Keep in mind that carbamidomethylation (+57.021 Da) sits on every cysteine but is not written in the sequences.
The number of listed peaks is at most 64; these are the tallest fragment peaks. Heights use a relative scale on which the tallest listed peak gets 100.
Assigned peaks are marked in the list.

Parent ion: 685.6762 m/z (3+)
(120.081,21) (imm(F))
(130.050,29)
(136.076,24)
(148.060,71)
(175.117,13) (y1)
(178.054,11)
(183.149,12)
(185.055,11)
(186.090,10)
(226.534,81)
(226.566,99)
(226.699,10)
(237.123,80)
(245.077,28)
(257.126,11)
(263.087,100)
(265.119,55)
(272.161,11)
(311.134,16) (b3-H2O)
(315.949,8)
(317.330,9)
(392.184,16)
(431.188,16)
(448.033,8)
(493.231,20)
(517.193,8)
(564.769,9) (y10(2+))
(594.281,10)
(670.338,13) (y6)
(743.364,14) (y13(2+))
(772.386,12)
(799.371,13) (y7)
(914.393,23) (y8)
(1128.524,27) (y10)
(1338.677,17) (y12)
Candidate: EAQQIFPITLDESGHVDR
Confidence: 90%
Calculated mass: 2054.0069 Da
Intensity explained: 18%
Backbone bonds with an ion: 7 of 17
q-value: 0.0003
Precursor neutral mass: 2054.007 Da

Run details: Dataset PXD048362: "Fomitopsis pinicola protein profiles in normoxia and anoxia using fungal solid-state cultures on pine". The sample originates from Fomitopsis pinicola. The enzyme used for digestion was trypsin. The measurements were made on Orbitrap Exploris 480.